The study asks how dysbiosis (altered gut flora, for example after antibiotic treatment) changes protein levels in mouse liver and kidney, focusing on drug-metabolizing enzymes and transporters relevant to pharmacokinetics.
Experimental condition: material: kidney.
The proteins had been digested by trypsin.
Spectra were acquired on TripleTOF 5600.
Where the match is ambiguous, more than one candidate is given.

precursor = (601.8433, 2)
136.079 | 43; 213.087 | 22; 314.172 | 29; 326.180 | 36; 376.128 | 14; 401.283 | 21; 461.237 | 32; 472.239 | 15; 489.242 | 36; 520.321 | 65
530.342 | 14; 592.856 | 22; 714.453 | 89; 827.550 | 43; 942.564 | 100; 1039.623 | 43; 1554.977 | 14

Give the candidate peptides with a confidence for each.
YPDLIAELLR (confidence 99%)

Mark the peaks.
{"136.079": "Y immonium", "213.087": "internal-PD", "314.172": "internal-IAE", "401.283": "y3", "489.242": "b4", "520.321": "y9 2+", "530.342": "y4", "714.453": "y6", "827.550": "y7", "942.564": "y8", "1039.623": "y9"}

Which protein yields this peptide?
Dipeptidase 1 (Dpep1, P31428), residues 321 to 330.

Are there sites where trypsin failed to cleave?
No site was missed.